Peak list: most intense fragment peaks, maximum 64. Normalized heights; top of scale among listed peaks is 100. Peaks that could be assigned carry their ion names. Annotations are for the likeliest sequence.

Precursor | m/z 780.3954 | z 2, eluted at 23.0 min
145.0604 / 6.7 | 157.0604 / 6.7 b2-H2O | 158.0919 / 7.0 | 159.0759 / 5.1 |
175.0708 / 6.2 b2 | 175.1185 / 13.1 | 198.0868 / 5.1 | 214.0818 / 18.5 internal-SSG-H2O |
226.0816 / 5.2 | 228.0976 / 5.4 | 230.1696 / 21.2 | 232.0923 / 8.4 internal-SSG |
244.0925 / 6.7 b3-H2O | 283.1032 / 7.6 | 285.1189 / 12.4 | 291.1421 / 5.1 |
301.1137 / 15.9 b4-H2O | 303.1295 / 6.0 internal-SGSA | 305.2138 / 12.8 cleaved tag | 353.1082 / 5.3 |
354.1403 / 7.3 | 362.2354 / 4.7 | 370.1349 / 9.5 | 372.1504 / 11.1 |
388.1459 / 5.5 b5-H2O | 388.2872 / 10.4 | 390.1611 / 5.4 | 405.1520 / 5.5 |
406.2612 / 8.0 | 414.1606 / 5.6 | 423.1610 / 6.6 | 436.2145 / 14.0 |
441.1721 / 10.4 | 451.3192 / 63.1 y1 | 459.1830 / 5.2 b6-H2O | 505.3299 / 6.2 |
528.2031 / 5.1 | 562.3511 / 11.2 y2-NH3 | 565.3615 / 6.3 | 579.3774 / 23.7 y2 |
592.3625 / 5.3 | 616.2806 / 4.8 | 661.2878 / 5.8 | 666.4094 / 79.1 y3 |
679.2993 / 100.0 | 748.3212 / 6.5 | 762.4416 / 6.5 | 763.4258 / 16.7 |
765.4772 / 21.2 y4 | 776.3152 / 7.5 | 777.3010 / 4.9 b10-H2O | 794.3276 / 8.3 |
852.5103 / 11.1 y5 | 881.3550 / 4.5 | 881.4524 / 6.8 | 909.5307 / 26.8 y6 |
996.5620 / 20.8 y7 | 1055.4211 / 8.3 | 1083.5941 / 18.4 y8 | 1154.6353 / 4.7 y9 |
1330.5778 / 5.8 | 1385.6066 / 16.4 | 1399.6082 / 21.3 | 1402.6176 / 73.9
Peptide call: SSSGSASSGSVSQK[+304.2071] - firm
Modified residues: a TMTpro tag on K14; Calculated mass: 1558.7759 Da; Precursor mass error: +0.2 ppm; Share of listed intensity explained: 42%; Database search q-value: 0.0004; Protein match: Mediator of RNA polymerase II transcription subunit 1 (Med1, Q925J9); Position in protein: 1247-1260; Measured neutral mass: 1558.776 Da; Order not fixed by the main ion series: S3-S5

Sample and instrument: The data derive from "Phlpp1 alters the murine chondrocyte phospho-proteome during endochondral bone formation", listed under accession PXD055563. Species: Mus musculus. Digestion was done with trypsin. Mass spectrometer: Orbitrap Fusion Lumos.